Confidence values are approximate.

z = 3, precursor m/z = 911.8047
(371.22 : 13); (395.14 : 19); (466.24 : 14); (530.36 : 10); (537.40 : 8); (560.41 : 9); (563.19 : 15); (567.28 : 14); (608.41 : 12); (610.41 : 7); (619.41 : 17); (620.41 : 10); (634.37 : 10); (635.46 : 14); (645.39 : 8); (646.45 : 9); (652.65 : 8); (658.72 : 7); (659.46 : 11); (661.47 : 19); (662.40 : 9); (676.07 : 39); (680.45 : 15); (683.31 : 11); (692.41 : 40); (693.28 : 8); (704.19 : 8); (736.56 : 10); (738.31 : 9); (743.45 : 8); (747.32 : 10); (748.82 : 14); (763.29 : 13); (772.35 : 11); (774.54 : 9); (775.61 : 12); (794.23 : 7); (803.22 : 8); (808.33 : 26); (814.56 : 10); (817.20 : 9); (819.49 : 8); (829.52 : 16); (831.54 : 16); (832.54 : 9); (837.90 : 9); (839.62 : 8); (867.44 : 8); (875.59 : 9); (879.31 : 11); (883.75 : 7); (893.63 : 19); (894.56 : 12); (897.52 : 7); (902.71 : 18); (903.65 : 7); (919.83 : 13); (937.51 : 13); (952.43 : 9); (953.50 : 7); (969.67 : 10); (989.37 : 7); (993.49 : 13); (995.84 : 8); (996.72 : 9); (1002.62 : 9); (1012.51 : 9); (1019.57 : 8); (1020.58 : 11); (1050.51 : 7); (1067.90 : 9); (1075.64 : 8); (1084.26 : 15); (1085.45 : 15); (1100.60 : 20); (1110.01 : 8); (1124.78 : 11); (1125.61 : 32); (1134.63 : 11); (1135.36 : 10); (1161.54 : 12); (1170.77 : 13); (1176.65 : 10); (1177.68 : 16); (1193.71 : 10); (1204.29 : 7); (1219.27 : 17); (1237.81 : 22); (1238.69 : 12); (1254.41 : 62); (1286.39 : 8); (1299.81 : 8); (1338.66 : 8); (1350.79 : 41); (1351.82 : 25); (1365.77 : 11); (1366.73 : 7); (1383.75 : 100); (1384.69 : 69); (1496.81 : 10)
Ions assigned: 395.14 y3 | 466.24 y4 | 567.28 y5 | 680.45 y6 | 937.51 y8 | 1100.60 y9 | 1383.75 y12 | 692.41 y12^2+ | 1496.81 y13 | 1204.29 y21^2+ | 537.40 b5 | 608.41 b6 | 736.56 b7 | 867.44 b8 | 1237.81 b11 | 619.41 b11^2+ | 1350.79 b12 | 676.07 b12^2+ | 1084.26 b19^2+ | 1134.63 b20^2+ | 1125.61 b20-18^2+ | 839.62 a8 | 1238.69 b11 isotope | 1351.82 b12 isotope | 1384.69 y12 isotope
Peptide: TPKPLAQMQEILPDAYEQLTATM(+15.99)K [99%]
PTMs: oxidation on M23
Mass error: +5.8 ppm
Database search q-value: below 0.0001
Neutral mass: 2732.392 Da
Residues the ladder does not order: T1-K3, P4-L5, Q9-I11, P13-A15, E17-Q18, T22-K24

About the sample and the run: Sample from Cutibacterium granulosum DSM 20700. Digestion enzyme: trypsin. Setup: Orbitrap Fusion Lumos, CID. The fragment scans are low resolution (about ±0.5 m/z).